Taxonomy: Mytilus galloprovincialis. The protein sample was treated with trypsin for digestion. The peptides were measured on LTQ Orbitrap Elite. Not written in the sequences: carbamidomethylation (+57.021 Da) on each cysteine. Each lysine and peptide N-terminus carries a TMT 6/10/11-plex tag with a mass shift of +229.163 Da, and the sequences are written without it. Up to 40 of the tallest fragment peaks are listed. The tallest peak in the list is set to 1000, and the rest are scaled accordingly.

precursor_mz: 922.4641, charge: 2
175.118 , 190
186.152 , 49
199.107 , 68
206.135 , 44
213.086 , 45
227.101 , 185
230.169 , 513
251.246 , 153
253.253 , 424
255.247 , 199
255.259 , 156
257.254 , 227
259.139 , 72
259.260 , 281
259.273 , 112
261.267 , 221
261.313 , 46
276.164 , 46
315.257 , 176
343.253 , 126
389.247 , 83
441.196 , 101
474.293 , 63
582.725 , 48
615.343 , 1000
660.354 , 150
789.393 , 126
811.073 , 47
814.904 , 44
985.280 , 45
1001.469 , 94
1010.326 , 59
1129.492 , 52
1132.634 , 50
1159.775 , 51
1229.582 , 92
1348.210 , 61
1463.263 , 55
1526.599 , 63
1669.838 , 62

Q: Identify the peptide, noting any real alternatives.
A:
1. LMGEEPDLDPEITR (very strong, 99%)

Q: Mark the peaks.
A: y5 (615.343), intact tag (230.169), y1 (175.118), internal-EP (227.101), a1 (315.257), b4 (660.354), b5 (789.393), b1 (343.253), internal-PDLD (441.196), b7 (1001.469), b9 (1229.582), y3 (389.247), y2-NH3 (259.139), internal-EP-CO (199.107), b2 (474.293), y2 (276.164), internal-PD (213.086)

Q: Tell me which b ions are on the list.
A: b1, b2, b4, b5, b7 and b9.

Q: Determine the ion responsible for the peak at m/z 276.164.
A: The ion y2 gives the peak at m/z 276.164; it corresponds to the last 2 residues (TR), charge 1+.